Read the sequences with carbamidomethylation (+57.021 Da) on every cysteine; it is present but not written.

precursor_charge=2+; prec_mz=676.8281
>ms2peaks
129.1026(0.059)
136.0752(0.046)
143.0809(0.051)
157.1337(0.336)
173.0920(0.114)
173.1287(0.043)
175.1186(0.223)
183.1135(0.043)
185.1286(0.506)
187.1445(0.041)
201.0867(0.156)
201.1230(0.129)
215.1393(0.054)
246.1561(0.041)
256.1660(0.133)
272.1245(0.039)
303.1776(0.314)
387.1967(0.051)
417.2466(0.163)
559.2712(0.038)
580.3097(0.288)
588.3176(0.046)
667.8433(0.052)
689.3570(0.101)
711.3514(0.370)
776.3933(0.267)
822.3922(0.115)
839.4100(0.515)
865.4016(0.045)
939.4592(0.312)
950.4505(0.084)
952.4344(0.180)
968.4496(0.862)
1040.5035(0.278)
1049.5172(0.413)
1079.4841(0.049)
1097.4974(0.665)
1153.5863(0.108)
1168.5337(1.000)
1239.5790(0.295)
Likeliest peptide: LAAEEQMYLER
Confidence: secure
Other possibilities: n/a
Modified residues: none
Elemental formula: C58H93N15O20S
Calculated mass: 1351.6442 Da
Precursor error: -1.9 ppm
Explained intensity: 68%
Bond coverage: 9 of 10
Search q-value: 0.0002
Observed mass: 1351.642 Da
Stretches of unproven order: L9-E10
Fragment assignments:
* 136.0752 = immonium Y
* 143.0809 = int. AA
* 157.1337 = a2
* 173.0920 = int. AE-CO
* 175.1186 = y1
* 185.1286 = b2
* 201.0867 = int. AE
* 256.1660 = b3
* 272.1245 = int. AAE
* 417.2466 = y3
* 580.3097 = y4
* 711.3514 = y5
* 839.4100 = y6
* 950.4505 = y7-H2O
* 968.4496 = y7
* 1079.4841 = y8-H2O
* 1097.4974 = y8
* 1168.5337 = y9
* 1239.5790 = y10

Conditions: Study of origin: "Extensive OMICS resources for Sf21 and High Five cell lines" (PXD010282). Species in the dataset: Spodoptera frugiperda and Trichoplusia ni. The sample: strain: High Five; material: cells; extract: tryptic peptides, high pH reversed-phase prefractionated; method: MaxQuant Andromeda peak list, HCD FTMS. Digestion was done with trypsin. Peaks come from MaxQuant's processed lists, in which most multiply charged fragments are given as 1+.